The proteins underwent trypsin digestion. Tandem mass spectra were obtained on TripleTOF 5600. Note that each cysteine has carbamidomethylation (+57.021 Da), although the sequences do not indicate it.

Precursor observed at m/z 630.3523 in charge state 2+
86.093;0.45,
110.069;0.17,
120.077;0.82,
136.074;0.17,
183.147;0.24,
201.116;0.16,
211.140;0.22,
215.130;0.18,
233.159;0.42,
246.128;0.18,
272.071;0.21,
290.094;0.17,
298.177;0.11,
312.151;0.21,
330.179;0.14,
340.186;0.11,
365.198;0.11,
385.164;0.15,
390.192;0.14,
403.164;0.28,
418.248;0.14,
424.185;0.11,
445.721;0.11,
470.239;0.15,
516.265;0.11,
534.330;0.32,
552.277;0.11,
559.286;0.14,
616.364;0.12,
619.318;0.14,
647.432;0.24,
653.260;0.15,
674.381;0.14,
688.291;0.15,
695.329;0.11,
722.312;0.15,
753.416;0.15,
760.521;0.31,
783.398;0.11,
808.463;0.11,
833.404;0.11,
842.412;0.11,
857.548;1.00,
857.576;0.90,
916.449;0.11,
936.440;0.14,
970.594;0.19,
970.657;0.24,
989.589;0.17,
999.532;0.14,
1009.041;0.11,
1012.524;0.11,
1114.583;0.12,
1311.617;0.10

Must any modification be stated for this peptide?
No, there is none to report.

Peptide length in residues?
Peptide length = 10 residues.

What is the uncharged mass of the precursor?
Using (m/z − 1.00728) × 2, the mass is 1258.690 Da.

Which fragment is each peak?
534.330 -> y4 | 647.432 -> y5 +I | 760.521 -> y6 +L | 857.548 -> y7 +P | 970.657 -> y8 +L | 403.164 -> b3 +ECL | 418.248 -> y3-NH3 | 272.071 -> b2-H2O

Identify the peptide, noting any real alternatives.
ECLPLIVFLR (prob. 0.90)

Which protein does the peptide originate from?
Small ribosomal subunit protein eS4, Y isoform 1 (RPS4Y1, P22090), residues 40 to 49 (shared; other genes: 1).

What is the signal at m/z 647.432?
The peak at m/z 647.432 belongs to y5, i.e. the last 5 residues (IVFLR), charge 1+.

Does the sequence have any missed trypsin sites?
It has none.

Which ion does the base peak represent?
m/z 857.548 is assigned as y7, that is, the last 7 residues (PLIVFLR), charge 1+.